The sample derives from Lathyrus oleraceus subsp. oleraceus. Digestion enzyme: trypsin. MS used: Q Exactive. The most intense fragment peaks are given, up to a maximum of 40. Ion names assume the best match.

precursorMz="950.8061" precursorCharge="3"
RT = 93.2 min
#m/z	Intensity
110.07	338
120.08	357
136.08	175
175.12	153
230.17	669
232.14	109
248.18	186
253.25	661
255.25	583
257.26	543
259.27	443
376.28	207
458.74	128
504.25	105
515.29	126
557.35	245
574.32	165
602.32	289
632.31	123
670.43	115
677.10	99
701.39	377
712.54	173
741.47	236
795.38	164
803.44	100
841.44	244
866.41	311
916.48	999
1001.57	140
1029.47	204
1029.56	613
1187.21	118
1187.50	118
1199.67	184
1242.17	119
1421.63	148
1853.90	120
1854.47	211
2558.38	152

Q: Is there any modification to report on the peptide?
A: Yes, the peptide is modified: a TMT 6/10/11-plex tag on the N-terminus.

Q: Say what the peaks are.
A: {"imm F": 120.08, "imm Y": 136.08, "y1+": 175.12, "tag ion": 230.17, "y2+": 232.14, "y5+": 504.25, "a4+": 574.32, "b4+": 602.32, "y6+": 632.31, "b5+": 701.39, "y7+": 795.38, "b7-H2O+": 841.44, "y8+": 866.41, "b8+": 916.48, "a9+": 1001.57, "y9+": 1029.47, "b9+": 1029.56, "b11+": 1199.67, "y13+": 1421.63}

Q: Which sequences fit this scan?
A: [+229.1629]-GPSMVTGGLIGVMGGFMYAYQNSAGR
Confidence in the match: confident, 99%

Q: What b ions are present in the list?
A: b4, b5, b8, b9 and b11.

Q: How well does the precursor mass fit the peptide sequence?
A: m/z calculated: 950.8028. Resulting error: +3.5 ppm.

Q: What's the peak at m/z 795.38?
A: At m/z 795.38: y7+, corresponding to the last 7 residues (YQNSAGR), charge 1+.

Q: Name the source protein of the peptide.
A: NADH-ubiquinone oxidoreductase 21kDa subunit N-terminal domain-containing protein (KIW84_014778, A0A9D5BNZ0, Pisum sativum), residues 59 to 84.